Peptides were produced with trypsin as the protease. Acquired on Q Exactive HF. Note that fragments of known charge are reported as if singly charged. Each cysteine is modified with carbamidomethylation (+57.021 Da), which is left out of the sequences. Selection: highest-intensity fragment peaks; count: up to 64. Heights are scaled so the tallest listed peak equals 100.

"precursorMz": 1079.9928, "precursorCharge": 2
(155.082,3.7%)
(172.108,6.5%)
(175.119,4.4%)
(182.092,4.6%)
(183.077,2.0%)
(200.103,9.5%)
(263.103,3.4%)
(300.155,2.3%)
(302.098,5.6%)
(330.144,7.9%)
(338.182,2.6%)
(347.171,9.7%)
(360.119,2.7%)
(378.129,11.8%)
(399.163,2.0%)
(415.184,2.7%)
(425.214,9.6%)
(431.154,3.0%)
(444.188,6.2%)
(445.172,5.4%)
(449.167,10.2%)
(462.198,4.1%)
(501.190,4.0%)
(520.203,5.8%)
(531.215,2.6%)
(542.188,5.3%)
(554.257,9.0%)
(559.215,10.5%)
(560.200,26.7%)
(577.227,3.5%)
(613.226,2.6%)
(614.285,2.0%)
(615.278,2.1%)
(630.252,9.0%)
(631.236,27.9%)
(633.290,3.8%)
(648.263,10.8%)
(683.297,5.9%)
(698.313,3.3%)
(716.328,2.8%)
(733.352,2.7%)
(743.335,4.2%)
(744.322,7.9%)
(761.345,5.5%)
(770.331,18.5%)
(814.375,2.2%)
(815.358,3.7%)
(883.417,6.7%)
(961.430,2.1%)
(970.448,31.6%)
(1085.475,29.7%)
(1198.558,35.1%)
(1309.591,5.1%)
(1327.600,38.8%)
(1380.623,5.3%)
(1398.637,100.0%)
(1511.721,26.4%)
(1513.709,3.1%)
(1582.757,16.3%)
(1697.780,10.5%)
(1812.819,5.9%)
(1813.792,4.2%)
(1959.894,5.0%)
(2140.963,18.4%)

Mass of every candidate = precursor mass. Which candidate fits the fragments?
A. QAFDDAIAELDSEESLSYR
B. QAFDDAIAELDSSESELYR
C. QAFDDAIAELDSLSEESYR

QAFDDAIAELDSLSEESYR, choice C. Matches (b and y ions) = 21 for A, 20 for B and 24 for C.

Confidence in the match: 99%
Annotation: y12 = 1398.637 | y11 = 1327.600 | y10 = 1198.558 | y8 = 970.448 | y9 = 1085.475 | b6-17 = 631.236 | b5-17 = 560.200 | y13 = 1511.721 | y6 = 770.331 | y14 = 1582.757 | int. FDD = 378.129 | b6 = 648.263 | y15 = 1697.780 | b5-18 = 559.215 | int. AFDD = 449.167 | b3 = 347.171 | y3 = 425.214 | b2 = 200.103 | y4 = 554.257 | b6-18 = 630.252 | b7-17 = 744.322 | b3-17 = 330.144 | y7 = 883.417 | a2 = 172.108 | b4-18 = 444.188 | y16 = 1812.819 | y5 = 683.297 | int. DDA = 302.098 | b7 = 761.345 | b4-17 = 445.172 | y12-18 = 1380.623 | y11-18 = 1309.591 | y17 = 1959.894 | b2-18 = 182.092 | y1 = 175.119 | b7-18 = 743.335 | b4 = 462.198 | b8-17 = 815.358 | b5 = 577.227 | int. FD = 263.103 | int. DDAI = 415.184 | a7 = 733.352 | y2 = 338.182 | int. DAI = 300.155 | b8-18 = 814.375 | b9 = 961.430 | b2-17 = 183.077